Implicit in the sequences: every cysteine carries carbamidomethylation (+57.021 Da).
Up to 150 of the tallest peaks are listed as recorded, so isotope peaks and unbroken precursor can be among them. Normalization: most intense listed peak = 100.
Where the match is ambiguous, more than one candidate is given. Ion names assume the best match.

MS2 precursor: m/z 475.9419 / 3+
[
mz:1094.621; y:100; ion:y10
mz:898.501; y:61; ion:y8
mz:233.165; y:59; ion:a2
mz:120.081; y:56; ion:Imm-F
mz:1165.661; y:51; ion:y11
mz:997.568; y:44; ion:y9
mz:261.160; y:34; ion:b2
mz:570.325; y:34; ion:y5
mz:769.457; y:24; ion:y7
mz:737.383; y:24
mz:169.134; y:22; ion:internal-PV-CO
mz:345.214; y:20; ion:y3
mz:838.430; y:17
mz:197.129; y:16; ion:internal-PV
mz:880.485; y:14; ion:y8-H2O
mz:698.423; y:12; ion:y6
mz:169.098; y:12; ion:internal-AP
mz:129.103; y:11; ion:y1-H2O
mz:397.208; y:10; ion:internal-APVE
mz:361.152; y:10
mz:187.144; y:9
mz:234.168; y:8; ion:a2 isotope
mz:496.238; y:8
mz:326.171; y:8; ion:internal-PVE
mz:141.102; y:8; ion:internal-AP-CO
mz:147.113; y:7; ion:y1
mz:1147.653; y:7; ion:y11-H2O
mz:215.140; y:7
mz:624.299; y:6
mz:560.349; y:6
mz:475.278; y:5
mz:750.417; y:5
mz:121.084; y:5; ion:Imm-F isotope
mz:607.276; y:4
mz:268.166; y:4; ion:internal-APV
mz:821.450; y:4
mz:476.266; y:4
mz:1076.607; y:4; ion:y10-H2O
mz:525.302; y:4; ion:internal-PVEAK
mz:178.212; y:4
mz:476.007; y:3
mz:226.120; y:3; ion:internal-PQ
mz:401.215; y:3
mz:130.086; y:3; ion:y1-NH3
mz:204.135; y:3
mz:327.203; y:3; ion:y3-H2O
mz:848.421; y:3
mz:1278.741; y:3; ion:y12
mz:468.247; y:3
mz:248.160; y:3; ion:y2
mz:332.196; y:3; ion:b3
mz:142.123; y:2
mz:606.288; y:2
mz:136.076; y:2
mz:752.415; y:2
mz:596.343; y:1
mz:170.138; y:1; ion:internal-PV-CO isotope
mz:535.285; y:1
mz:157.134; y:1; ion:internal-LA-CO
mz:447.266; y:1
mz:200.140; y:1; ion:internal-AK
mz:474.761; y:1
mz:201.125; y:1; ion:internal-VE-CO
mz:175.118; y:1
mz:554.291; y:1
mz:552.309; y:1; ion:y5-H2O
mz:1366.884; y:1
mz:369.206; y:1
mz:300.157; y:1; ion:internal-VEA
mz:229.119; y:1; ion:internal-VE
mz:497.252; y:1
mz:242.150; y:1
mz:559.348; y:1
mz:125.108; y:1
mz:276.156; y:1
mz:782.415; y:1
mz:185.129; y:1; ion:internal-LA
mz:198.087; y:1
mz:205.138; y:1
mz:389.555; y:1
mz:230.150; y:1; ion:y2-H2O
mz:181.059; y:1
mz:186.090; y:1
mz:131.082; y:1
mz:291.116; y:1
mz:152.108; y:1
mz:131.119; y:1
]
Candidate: FLAPVEAKPQPTK (very strong)
Chemical formula: C67H108N16O18
Error: +0.8 ppm
Matched intensity: 81%
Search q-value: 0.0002
Protein match: Probable RNA-binding protein CG14230 (LOC113495090, A0A7E5VMD2)
Location: 372-384
Species: Trichoplusia ni
Residues whose order the peaks leave open: P9-Q10

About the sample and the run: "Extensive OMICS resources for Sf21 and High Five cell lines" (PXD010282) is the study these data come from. Organisms in this study: Spodoptera frugiperda and Trichoplusia ni. Sample conditions: strain: High Five; material: cells; extract: tryptic peptides, high pH reversed-phase prefractionated; method: MaxQuant Andromeda peak list, HCD FTMS. Proteolytic enzyme: trypsin. Fragment peaks have been charge-reduced to 1+ wherever their charge could be determined.